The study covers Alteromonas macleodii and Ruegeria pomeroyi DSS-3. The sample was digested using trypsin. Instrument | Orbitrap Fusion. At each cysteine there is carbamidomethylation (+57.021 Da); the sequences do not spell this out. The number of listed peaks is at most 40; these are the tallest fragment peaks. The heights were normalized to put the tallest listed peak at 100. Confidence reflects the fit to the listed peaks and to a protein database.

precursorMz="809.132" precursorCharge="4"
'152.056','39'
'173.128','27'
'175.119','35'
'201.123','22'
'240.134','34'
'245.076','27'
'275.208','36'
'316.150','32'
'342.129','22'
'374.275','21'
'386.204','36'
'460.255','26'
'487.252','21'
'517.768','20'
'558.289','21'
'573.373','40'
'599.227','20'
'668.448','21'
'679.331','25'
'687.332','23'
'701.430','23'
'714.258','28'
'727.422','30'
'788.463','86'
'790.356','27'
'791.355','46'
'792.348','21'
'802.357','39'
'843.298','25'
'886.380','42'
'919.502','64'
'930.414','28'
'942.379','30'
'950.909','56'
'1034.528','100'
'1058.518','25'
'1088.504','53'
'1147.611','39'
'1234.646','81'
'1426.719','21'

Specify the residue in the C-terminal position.
Lysine, i.e. K.

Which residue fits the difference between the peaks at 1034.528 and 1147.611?
The residue matching the gap of 113.083 is leucine or isoleucine (L/I), residue mass 113.084.

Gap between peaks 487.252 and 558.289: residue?
Observed 71.037, residue mass 71.037, matched to alanine (A).

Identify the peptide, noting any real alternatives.
AAKDTAEDQKPEDQEDEVSLDMSQAQVKK
Assignment confidence: confident, 99%

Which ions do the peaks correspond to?
275.208 -> y2, 374.275 -> y3, 573.373 -> y5, 701.430 -> y6, 788.463 -> y7, 919.502 -> y8, 460.255 -> y8^2, 1034.528 -> y9, 517.768 -> y9^2, 1147.611 -> y10, 1234.646 -> y11, 1088.504 -> y19^2, 386.204 -> b4, 487.252 -> b5, 558.289 -> b6, 687.332 -> b7, 802.357 -> b8, 930.414 -> b9, 1058.518 -> b10, 886.380 -> b16^2, 950.909 -> b17^2, 173.128 -> int(SL-28), 201.123 -> int(SL), 245.076 -> int(ED), 316.150 -> int(EVS), 342.129 -> int(PED), 599.227 -> int(PEDQE), 714.258 -> int(PEDQED)

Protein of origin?
RNA polymerase sigma factor RpoD (rpoD, Q5LSL7, Ruegeria pomeroyi), residues 2 to 30.

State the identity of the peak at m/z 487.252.
The ion observed at m/z 487.252 is b5. It represents the first 5 residues (AAKDT), charge 1+.

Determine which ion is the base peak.
m/z 1034.528 is y9: the last 9 residues (DMSQAQVKK), charge 1+.